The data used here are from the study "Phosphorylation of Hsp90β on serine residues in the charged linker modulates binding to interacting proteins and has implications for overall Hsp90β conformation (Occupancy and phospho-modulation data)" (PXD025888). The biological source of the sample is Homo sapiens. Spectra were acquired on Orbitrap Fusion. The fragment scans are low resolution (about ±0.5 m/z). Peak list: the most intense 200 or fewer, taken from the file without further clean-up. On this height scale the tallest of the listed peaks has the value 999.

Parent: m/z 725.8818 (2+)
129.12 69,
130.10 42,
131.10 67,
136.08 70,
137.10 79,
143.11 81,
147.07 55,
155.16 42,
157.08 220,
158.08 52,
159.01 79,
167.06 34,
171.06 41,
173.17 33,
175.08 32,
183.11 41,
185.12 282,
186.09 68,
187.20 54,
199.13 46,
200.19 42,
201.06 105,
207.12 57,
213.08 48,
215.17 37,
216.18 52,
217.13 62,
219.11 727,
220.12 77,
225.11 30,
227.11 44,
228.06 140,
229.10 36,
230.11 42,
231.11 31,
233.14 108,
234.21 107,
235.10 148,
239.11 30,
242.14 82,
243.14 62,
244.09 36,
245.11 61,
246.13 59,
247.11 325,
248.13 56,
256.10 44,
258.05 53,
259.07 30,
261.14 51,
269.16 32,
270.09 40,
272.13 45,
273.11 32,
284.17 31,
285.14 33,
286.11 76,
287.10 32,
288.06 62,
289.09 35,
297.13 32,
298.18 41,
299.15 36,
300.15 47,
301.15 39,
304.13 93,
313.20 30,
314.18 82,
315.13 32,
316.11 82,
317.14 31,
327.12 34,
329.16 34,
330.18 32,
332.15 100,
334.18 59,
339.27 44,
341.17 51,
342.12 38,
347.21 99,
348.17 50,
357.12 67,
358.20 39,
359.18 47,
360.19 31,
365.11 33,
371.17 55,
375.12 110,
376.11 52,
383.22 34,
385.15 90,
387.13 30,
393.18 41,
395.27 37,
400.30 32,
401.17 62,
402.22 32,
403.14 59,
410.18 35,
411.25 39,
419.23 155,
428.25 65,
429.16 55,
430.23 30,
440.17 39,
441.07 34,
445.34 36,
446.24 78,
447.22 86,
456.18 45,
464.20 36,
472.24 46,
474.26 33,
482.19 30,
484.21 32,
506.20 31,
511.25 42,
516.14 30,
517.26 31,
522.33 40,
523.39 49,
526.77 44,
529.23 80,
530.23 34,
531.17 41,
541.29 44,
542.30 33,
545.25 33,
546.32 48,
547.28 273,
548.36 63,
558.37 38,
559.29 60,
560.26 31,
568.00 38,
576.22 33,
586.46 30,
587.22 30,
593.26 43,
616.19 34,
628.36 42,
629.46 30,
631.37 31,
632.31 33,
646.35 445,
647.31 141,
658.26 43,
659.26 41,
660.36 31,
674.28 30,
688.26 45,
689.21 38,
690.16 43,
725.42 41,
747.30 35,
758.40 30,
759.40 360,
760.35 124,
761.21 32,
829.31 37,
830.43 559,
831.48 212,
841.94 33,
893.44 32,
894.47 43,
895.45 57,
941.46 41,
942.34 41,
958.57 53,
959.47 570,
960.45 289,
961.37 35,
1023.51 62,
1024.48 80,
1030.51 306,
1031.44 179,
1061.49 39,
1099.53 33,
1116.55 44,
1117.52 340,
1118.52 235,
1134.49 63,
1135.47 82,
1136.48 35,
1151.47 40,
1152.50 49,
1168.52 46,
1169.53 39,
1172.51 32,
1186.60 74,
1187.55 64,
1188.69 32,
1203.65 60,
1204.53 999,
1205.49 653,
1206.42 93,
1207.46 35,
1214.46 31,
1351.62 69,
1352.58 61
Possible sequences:
1. VFSSAEALVQSFR[Label:13C(6)15N(4)] (prob. 99%)
Mods: a heavy SILAC label on R13 | Formula: C59[13C]6H101N13[15N]4O20 | Explained intensity: 51%
Assigned peaks:
185.12	y1
219.11	a2
247.11	b2
314.18	y2-18
316.11	b3-18
332.15	y2
334.18	b3
393.18	a4
401.17	y3-18
403.14	b4-18
419.23	y3
464.20	a5
474.26	b5-18
529.23	y4-18
547.28	y4
548.36	y4+i
628.36	y5-18
646.35	y5
647.31	y5+i
674.28	b7-18
759.40	y6
760.35	y6+i
830.43	y7
831.48	y7+i
941.46	y8-18
959.47	y8
960.45	y8+i
1030.51	y9
1031.44	y9+i
1099.53	y10-18
1117.52	y10
1118.52	y10+i
1186.60	y11-18
1204.53	y11
1205.49	y11+i
1351.62	y12
1352.58	y12+i